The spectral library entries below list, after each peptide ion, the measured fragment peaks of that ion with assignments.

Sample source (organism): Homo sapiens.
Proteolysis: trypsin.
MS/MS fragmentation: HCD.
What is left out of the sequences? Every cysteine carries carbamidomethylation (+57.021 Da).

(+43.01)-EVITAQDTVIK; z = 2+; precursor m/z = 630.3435
120.081 : 34
129.102 : 31 = y1-H2O
130.086 : 23 = y1-NH3
136.075 : 41
145.061 : 21 = a1
147.113 : 36 = y1
157.097 : 5
158.055 : 5
173.055 : 100 = b1
173.128 : 3 = int TV-CO
175.119 : 17
183.113 : 3 = int TV-H2O
185.092 : 8
185.164 : 12 = int VI-CO
186.087 : 6
187.064 : 14
187.108 : 14
187.144 : 7 = int IT-CO
195.076 : 7
199.180 : 6
201.123 : 18 = int TV
212.103 : 3
213.086 : 11
213.160 : 5 = int VI
215.060 : 6
215.102 : 10
215.138 : 13 = int IT
227.102 : 6
227.175 : 5
228.134 : 6
229.118 : 11
244.091 : 10 = int QD
244.128 : 15 = a2
254.149 : 3
258.144 : 7
260.196 : 15 = y2
269.089 : 6
272.123 : 67 = b2
272.170 : 5
286.115 : 6
288.203 : 5
293.076 : 7
296.193 : 5
298.140 : 5
310.176 : 10
314.208 : 3 = int VIT
327.129 : 5
328.113 : 6
351.668 : 6
357.213 : 5 = a3
359.264 : 5 = y3
375.223 : 3
385.207 : 11 = b3
414.145 : 7
416.176 : 6 = int TAQD
457.244 : 3
460.310 : 13 = y4
468.241 : 10 = b4-H2O
486.256 : 6 = b4
517.223 : 3
539.280 : 7 = b5-H2O
575.342 : 9 = y5
585.568 : 7
591.568 : 8
594.895 : 5
598.286 : 8
599.801 : 8
604.232 : 7
604.568 : 8
616.291 : 7
621.306 : 7
621.797 : 6
643.306 : 7
686.374 : 6 = y6-NH3
702.332 : 8
703.407 : 13
711.364 : 6
716.263 : 6
717.363 : 11
722.790 : 3
744.465 : 5
745.447 : 7
748.405 : 8
761.340 : 4
762.374 : 3
769.374 : 6
771.803 : 5
774.281 : 5
774.432 : 39 = y7
780.807 : 7
806.371 : 7
829.315 : 9
837.832 : 5
838.332 : 9
874.496 : 10
875.483 : 78 = y8
931.456 : 7
988.563 : 32 = y9
1003.480 : 7
1044.558 : 15
Reliability: 0.99

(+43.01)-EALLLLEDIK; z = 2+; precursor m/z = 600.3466
120.081 : 13
123.081 : 2
129.102 : 14 = y1-H2O
130.086 : 9 = y1-NH3
133.086 : 6
136.076 : 7
145.060 : 16 = a1
147.112 : 16 = y1
157.097 : 7
157.133 : 4 = int AL-CO
173.055 : 72 = b1
173.093 : 2
173.129 : 4
175.119 : 10
183.113 : 2
185.129 : 4 = int AL
185.164 : 2
187.071 : 2
187.107 : 11
199.180 : 14 = int LL-CO
201.087 : 4
201.123 : 14 = int DI-CO
211.144 : 2
215.102 : 6
215.139 : 2 = int LE-CO
226.179 : 7
227.065 : 2 = int ED-H2O
227.175 : 17 = int LL
228.134 : 2
229.118 : 5 = int DI
242.186 : 2 = y2-H2O
243.133 : 7 = int LE
244.092 : 100 = b2
245.074 : 2 = int ED
256.165 : 7
260.196 : 24 = y2
271.181 : 2
286.139 : 8
288.203 : 2
295.237 : 2
298.211 : 4 = int ALL
312.154 : 2
314.171 : 2
317.153 : 2
326.230 : 1
329.182 : 13 = a3
330.121 : 5
331.233 : 2
340.148 : 2
340.258 : 4 = int LLL
342.202 : 2
345.220 : 6
352.257 : 2
357.176 : 54 = b3
357.214 : 3 = y3-H2O
358.156 : 17
373.193 : 2
375.223 : 15 = y3
393.226 : 2
394.311 : 2
395.311 : 2
403.228 : 2
412.322 : 2
413.174 : 2
413.236 : 1
425.238 : 2
442.216 : 4
443.251 : 2
448.344 : 2
453.232 : 1
454.238 : 2
455.290 : 2
470.259 : 20 = b4
471.245 : 20 = int LLED
486.254 : 6 = y4-H2O
504.267 : 17 = y4
556.331 : 5
565.309 : 1
579.387 : 2
583.339 : 5 = b5
584.331 : 12
589.295 : 2
597.393 : 4
615.396 : 4
617.348 : 33 = y5
655.344 : 2
680.339 : 2
697.412 : 2
702.379 : 2
718.377 : 2
730.432 : 45 = y6
768.439 : 2
831.424 : 4
836.421 : 2
843.517 : 36 = y7
929.527 : 4
944.500 : 4
945.515 : 1
956.601 : 10 = y8
1027.646 : 9 = y9
Reliability: 0.99

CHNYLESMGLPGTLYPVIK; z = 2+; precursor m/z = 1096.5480
157.344 : 1
164.647 : 2
169.133 : 4 = int PV-CO
188.213 : 2
191.044 : 2
197.128 : 14 = int PV
223.026 : 2
238.118 : 10 = int PGT-H2O
242.187 : 2 = y2-H2O
249.619 : 2
253.073 : 5
256.128 : 4 = int PGT
257.844 : 2
260.196 : 18 = y2
270.101 : 2 = a2
281.069 : 18
297.114 : 3
298.096 : 72 = b2
310.211 : 10 = int PVI
327.130 : 2
351.202 : 3
360.191 : 3 = int YPV
369.211 : 3 = int LPGT
394.128 : 3 = b3-H2O
395.113 : 9 = b3-NH3
412.139 : 38 = b3
443.165 : 5
456.317 : 100 = y4
500.206 : 2
504.284 : 4
509.719 : 3
512.903 : 2
530.178 : 3
532.275 : 10 = int PGTLY
547.209 : 9 = a4
557.190 : 2 = b4-H2O
558.175 : 4 = b4-NH3
575.203 : 41 = b4
619.381 : 23 = y5
660.290 : 3 = a5
688.283 : 31 = b5
689.277 : 7
728.394 : 3
732.456 : 3 = y6
789.330 : 3 = a6
800.305 : 5 = b6-NH3
817.325 : 28 = b6
841.476 : 3
886.352 : 9 = b7-H2O
904.357 : 10 = b7
987.584 : 90 = y9
1017.394 : 10 = b8-H2O
1018.379 : 5 = b8-NH3
1035.399 : 10 = b8
1076.415 : 3
1087.566 : 4
1088.035 : 16 = prec-NH3 2+
1092.429 : 24 = b9
1100.674 : 9 = y10
1157.688 : 33 = y11
1177.513 : 9 = a10
1187.494 : 5 = b10-H2O
1188.490 : 9 = b10-NH3
1205.510 : 42 = b10
1288.725 : 11 = y12
1375.768 : 23 = y13
1504.816 : 20 = y14
1506.792 : 5
1617.891 : 16 = y15
1736.777 : 5 = b15
1737.777 : 12
1738.749 : 9
1780.941 : 8 = y16
1781.953 : 11 = y16 isotope
1894.993 : 15 = y17
1896.973 : 8
Reliability: 0.99

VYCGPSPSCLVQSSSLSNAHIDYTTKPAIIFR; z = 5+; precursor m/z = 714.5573
263.138 : 13 = b2
274.121 : 8 = int CL
302.115 : 8
302.480 : 3
328.163 : 3
355.120 : 4
358.723 : 20 = y6 2+
414.526 : 3
423.168 : 6 = b3
458.207 : 3 = int PSCL
459.194 : 4
481.206 : 4
496.198 : 6
507.239 : 13
516.236 : 5
523.259 : 4
540.278 : 4
548.354 : 4 = y4
557.271 : 5 = int PSCLV
561.759 : 5
583.805 : 6
605.350 : 5 = y10 2+
620.384 : 4
628.600 : 4
646.263 : 13 = b6-H2O
651.310 : 5
664.274 : 8 = b6
680.320 : 5
683.036 : 5 = y18 3+
692.332 : 5
693.339 : 6
705.320 : 7
712.045 : 13 = y19 3+
716.332 : 6
716.443 : 100 = y6
719.911 : 5
727.368 : 23
730.359 : 4
732.852 : 4
741.056 : 21 = y20 3+
770.366 : 4
771.730 : 4
772.065 : 13
775.857 : 16
777.739 : 15
778.070 : 65
784.073 : 6
784.412 : 15
787.737 : 4
787.934 : 7 = y13 2+
797.482 : 5
800.896 : 16
801.396 : 20
807.378 : 7
810.909 : 5
811.088 : 11
817.101 : 5
832.892 : 5
844.535 : 6 = y7
847.762 : 4
857.428 : 16
880.979 : 12
896.428 : 14
917.386 : 16
921.958 : 21
923.994 : 33 = y16 2+
931.957 : 5
945.594 : 6 = y8
954.958 : 6
980.522 : 5 = y17 2+
981.496 : 5
1008.375 : 11 = b9
1010.398 : 7
1024.548 : 14
1029.535 : 6
1067.564 : 14 = y19 2+
1105.459 : 5
1111.090 : 26 = y20 2+
1121.477 : 23 = b10
1123.472 : 5
1220.553 : 6 = b11
1324.729 : 13 = y11
1832.851 : 5
2357.643 : 5
Reliability: 0.99